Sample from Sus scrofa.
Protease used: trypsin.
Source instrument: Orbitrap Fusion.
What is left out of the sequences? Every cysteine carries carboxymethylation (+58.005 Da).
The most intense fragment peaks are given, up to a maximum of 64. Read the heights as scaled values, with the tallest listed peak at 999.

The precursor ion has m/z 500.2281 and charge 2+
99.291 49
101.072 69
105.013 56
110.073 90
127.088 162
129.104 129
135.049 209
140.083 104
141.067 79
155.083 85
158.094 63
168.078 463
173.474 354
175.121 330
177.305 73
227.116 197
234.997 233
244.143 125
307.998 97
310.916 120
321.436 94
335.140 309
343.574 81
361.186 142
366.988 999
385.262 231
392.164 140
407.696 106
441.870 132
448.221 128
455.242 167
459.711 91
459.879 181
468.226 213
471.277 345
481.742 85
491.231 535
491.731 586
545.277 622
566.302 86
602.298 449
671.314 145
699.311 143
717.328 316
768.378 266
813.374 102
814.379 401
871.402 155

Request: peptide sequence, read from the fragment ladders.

The precursor sits at m/z 500.2281 with charge 2+, so the neutral mass is 998.442 Da.

y ions, from the C-terminus, starting at water plus a proton (19.018):
y1 175.121: +156.103 = R
y 361.186: +186.065 = a gap consistent with W, or A + D, or E + G
y 448.221: +87.035 = S
y 545.277: +97.056 = P
y 602.298: +57.021 = G
y 717.328: +115.030 = possibly D
y 814.379: +97.051 = P
y 871.402: +57.023 = G
Gap from the last y ion to MH+: 128.05 = Q

The steps fix QGP[115.030]GPS[186.065]R, where a mass stands for residues that they leave open.

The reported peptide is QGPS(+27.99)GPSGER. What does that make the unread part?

115.030 Da is S(+27.99), whose residues add up to 115.027.
186.065 Da is GE, whose residues add up to 186.064.
Total: 998.442 Da calculated, 998.442 Da from the precursor.

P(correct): 90%
Peak assignments:
y1: 175.121
y3: 361.186
y4: 448.221
y5: 545.277
y6: 602.298
y7: 717.328
y8: 814.379
y8(2+): 407.696
y9: 871.402
y7-H2O: 699.311
b2-H2O: 168.078
a1: 101.072
a2: 158.094
precursor-H2O(2+): 491.231
precursor-H2O(2+) 13C: 491.731